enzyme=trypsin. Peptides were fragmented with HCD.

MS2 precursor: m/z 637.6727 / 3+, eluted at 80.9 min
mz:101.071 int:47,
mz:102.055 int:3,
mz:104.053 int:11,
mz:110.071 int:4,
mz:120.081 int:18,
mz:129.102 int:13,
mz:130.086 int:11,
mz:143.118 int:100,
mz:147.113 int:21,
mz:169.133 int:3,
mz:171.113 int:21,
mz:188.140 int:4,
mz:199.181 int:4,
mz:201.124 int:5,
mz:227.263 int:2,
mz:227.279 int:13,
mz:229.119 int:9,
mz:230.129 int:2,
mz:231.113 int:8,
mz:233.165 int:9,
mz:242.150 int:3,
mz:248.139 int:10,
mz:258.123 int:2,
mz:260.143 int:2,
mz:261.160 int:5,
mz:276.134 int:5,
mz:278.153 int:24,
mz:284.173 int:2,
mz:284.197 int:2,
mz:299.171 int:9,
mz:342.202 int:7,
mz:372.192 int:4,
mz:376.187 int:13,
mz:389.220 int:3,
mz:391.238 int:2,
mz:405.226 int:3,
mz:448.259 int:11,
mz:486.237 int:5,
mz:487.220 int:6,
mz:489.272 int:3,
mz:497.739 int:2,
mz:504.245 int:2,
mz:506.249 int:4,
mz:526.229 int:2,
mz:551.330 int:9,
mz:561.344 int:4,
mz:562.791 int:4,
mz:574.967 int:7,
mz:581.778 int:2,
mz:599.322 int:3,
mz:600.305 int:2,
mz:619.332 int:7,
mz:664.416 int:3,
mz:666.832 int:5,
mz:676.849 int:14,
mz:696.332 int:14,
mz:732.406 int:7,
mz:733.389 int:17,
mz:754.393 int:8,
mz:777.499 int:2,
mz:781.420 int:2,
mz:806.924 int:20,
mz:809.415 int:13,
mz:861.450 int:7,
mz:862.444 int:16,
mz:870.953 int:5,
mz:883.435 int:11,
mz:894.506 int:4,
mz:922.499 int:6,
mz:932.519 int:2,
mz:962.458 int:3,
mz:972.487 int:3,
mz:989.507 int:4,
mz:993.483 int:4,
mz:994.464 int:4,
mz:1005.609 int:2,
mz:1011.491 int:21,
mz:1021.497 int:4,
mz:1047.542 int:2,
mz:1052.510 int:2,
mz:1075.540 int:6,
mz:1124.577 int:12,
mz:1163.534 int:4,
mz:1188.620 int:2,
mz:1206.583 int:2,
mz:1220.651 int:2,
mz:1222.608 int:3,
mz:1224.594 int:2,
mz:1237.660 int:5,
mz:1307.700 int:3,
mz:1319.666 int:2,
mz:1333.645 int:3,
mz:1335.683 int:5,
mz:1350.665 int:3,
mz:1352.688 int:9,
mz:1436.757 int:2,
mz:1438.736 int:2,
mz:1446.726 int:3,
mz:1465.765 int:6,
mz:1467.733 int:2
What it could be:
* GLQFLDLIQEGNIGLMK with a sodium ion in place of a proton (+21.982 Da); the site is not settled	fairly confident, 90%
Measured neutral mass: 1909.996 Da
Fragment annotation:
  143.118 a2
  101.071 imm(Q)
  278.153 y2
  1011.491 y9
  147.113 y1
  171.113 b2
  806.924 y14^2
  120.081 imm(F)
  733.389 y13^2
  862.444 y15-NH3^2
  676.849 y12^2
  376.187 internal-FLD
  129.102 y1-H2O
  1124.577 y10
  130.086 y1-NH3
  104.053 imm(M)
  448.259 y4
  883.435 y8
  248.139 internal-QF-CO
  1352.688 y12
  229.119 internal-LD
  233.165 internal-FL-CO
  299.171 b3
  732.406 y7
  342.202 internal-LDL
  619.332 y11^2
  1465.765 y13
  201.124 internal-LD-CO
  1237.660 y11
  870.953 y15^2
  261.160 internal-FL
  276.134 internal-QF
  562.791 y10^2
  994.464 y9-NH3
  506.249 y9^2
  993.483 y9-H2O
  561.344 y5
  1333.645 b12-NH3
  489.272 internal-FLDL
  1446.726 b13-NH3
  389.220 internal-LQF
  1350.665 b12
  242.150 internal-LQ
  391.238 y3
  504.245 internal-QFLD
  260.143 y2-H2O
  497.739 y9-NH3^2
  284.197 internal-IGL